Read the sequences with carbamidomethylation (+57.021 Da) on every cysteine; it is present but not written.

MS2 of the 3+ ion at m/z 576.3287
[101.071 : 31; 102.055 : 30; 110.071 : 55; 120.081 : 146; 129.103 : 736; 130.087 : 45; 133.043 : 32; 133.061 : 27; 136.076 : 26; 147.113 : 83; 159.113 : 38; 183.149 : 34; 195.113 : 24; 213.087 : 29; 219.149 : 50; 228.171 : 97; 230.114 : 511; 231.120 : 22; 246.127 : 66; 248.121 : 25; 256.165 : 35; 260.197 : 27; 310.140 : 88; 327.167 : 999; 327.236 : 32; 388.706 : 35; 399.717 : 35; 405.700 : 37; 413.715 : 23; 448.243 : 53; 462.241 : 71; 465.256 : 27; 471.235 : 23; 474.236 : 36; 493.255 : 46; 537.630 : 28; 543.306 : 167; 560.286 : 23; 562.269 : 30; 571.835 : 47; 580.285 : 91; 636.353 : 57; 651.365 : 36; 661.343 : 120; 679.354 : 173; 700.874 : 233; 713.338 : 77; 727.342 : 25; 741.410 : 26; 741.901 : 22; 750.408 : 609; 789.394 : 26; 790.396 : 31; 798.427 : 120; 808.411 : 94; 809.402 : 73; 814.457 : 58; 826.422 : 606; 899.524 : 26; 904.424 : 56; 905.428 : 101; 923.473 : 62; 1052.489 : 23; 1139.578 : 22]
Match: VKVEESRPGAIAETLK (prob. 99%)
Error: +1.0 ppm
Matched intensity: 35%
Measured neutral mass: 1725.964 Da
Identified fragments: 102.06: immonium E, 129.10: y1-H2O, 130.09: y1-NH3, 147.11: y1, 228.17: b2, 256.17: int. AIA, 260.20: y2, 327.24: b3, 543.31: y15+++, 571.84: y11++, 636.35: y12++, 700.87: y13++, 741.41: y14-H2O++, 741.90: y14-NH3++, 750.41: y14++, 814.46: y15++, 899.52: y9

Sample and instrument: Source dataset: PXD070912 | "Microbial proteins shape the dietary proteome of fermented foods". Conditions of this sample: material: tempeh; extract: SDS lysate, S-Trap tryptic peptides. Cleavage enzyme: trypsin. Setup: Orbitrap Exploris 480, HCD.